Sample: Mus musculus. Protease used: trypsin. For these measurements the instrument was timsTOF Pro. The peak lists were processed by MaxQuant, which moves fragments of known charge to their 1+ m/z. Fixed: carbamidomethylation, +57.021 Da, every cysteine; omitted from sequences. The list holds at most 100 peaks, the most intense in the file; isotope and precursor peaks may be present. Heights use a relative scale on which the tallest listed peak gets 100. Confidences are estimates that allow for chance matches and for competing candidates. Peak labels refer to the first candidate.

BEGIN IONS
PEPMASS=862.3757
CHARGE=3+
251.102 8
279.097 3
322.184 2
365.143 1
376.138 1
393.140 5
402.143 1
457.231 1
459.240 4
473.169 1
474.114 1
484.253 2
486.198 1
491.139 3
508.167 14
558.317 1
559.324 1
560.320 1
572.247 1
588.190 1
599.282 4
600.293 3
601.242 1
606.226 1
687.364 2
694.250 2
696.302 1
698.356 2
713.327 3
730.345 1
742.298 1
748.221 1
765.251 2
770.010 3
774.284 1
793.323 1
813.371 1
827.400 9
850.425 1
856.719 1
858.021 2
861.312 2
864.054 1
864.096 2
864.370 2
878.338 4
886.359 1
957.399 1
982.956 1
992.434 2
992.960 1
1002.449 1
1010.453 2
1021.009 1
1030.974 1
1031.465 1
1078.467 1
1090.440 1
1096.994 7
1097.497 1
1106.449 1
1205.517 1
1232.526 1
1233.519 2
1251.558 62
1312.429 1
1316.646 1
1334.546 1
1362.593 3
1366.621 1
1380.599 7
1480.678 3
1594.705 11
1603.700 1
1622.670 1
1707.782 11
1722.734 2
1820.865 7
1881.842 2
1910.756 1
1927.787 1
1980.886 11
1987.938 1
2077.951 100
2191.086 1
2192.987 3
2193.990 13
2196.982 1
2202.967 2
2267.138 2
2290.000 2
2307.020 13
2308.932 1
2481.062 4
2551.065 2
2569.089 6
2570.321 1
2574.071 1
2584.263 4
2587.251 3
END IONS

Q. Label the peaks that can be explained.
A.
322.184 → y2
558.317 → y4
687.364 → y5
850.425 → y6
1010.453 → y7
1251.558 → y10
1380.599 → y11
1594.705 → y13
1707.782 → y14
1820.865 → y15
1980.886 → y16
2077.951 → y17
2192.987 → y18
1096.994 → y18^2+
2307.020 → y19
279.097 → b2
393.140 → b3
508.167 → b4
765.251 → b6
878.338 → b7
1106.449 → b9
1205.517 → b10
1334.546 → b11
992.434 → y7-H2O
1362.593 → y11-H2O
1030.974 → y17-NH3^2+
2290.000 → y19-NH3
491.139 → b4-NH3
588.190 → b5-NH3
748.221 → b6-NH3
251.102 → a2
365.143 → a3
402.143 → internal-PGSC
457.231 → internal-LDVE
599.282 → internal-PCLLD
694.250 → internal-PGSCYE
698.356 → internal-PCLLDV
1097.497 → y18^2+ isotope

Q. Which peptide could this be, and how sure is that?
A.
1) DYNDPCLLDVEPGSCYEVHFR [99%]

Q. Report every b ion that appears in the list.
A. b2, b3, b4, b6, b7, b9, b10 and b11.

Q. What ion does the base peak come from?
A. You are looking at y17 at m/z 2077.951, which corresponds to the last 17 residues (PCLLDVEPGSCYEVHFR), charge 1+.

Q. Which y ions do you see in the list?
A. y2, y4, y5, y6, y7, y10, y11, y13, y14, y15, y16, y17, y18 and y19.

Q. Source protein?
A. Kunitz-type protease inhibitor 4 (Spint4, Q9D263), residues 36 to 56.